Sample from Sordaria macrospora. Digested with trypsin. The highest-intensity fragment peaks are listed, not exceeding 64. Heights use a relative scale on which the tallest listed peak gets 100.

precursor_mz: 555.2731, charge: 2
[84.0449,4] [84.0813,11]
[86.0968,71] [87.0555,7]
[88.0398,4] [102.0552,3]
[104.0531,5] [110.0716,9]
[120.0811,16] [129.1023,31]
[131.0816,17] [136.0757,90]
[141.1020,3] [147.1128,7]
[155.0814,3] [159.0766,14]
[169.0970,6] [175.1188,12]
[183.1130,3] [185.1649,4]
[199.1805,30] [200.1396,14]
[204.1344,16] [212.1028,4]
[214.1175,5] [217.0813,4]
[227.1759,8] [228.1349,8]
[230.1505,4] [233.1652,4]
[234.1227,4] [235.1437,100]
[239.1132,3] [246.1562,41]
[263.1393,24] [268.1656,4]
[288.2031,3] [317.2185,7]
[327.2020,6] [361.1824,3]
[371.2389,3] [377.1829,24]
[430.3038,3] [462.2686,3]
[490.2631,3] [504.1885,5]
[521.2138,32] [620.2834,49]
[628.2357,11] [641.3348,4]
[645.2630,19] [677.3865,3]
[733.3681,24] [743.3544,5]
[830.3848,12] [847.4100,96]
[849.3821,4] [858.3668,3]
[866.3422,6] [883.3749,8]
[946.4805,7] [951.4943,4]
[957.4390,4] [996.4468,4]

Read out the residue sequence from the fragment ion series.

The precursor, m/z 555.2731 with charge state 2+, has neutral mass 1108.532 Da.

y ions read from the C-terminal end; the starting point is water plus a proton (19.018):
y1 175.1188: +156.1010 = R
y2 246.1562: +71.0374 = A
y3 361.1824: +115.0262 = D
y4 521.2138: +160.0314 = C(+57.02)
y5 620.2834: +99.0696 = V
y6 733.3681: +113.0847 = L/I
y7 847.4100: +114.0419 = N
y8 946.4805: +99.0705 = V
Delta (MH+ - last y): 163.06 = Y

Reading the b ions from the N-terminus, with a proton (1.007) as the start:
b2 263.1393: +262.1320 = a gap that fits V + Y (order open)
b3 377.1829: +114.0436 = N
b4 490.2631: +113.0802 = L/I

matched_peptide = YVNLVC[+57.0215]DAR; calculated_mass = 1108.534 Da. The masses do not tell L from I, so that choice is not read from the ladders.

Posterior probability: 99%
Annotated peaks: 175.12 is y1, 246.16 is y2, 361.18 is y3, 521.21 is y4, 620.28 is y5, 733.37 is y6, 847.41 is y7, 946.48 is y8, 263.14 is b2, 377.18 is b3, 490.26 is b4, 504.19 is y4-17, 830.38 is y7-17, 235.14 is a2, 462.27 is a4, 200.14 is int NL-28, 214.12 is int VN, 228.13 is int NL, 327.20 is int VNL, 86.10 is imm L/I, 87.06 is imm N, 88.04 is imm D, 136.08 is imm Y